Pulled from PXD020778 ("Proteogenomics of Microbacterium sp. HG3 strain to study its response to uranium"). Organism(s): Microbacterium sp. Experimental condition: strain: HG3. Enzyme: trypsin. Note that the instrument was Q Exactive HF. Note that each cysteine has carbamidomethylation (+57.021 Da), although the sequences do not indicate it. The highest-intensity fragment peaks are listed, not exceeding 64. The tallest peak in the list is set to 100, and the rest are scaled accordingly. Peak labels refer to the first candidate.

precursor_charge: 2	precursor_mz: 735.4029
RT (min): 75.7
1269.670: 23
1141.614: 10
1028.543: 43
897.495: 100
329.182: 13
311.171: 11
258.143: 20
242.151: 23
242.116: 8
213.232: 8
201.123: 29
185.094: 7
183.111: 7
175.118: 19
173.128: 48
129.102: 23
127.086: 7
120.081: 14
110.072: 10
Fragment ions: 897.495 (y8), 173.128 (a2), 1028.543 (y9), 201.123 (b2), 1269.670 (y12), 242.151 (internal-GAI), 258.143 (b3), 175.118 (y1), 329.182 (b4), 311.171 (b4-H2O), 1141.614 (y10), 183.111 (b2-H2O)
Assignment: TVGAIMPVNMPLAR - 90%
Formula: C64H112N18O17S2 | Calculated mass: 1468.7894 Da | Cleavages seen: 6 of 13 | Observed mass: 1468.791 Da | Order taken from the database: T1-V2, P7-A13